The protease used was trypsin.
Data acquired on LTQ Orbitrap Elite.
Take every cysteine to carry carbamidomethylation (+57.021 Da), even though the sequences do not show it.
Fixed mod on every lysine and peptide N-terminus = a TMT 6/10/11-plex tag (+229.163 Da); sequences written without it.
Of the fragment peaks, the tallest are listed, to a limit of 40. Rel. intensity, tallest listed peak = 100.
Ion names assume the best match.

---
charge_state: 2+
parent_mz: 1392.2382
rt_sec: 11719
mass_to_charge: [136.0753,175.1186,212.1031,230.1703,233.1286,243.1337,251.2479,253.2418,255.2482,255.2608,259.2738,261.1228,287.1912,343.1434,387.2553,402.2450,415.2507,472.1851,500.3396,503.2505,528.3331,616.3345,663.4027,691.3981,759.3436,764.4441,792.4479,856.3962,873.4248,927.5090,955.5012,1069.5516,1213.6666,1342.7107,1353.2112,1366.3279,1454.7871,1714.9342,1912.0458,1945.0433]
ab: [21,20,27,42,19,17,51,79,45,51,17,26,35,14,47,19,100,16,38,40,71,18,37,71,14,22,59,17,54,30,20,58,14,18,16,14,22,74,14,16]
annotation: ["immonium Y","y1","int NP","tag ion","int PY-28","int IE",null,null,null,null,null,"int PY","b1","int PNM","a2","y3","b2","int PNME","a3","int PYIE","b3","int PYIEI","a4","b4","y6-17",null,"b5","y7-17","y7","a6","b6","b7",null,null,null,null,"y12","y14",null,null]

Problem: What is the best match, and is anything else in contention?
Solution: GQLYTYNPYIEIIIPNMENIR
Chance of being right: 0.99

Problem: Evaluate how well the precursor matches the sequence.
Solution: Compared with the calculated m/z (1392.2356), the error amounts to +1.9 ppm.

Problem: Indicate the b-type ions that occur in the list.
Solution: b1, b2, b3, b4, b5, b6 and b7.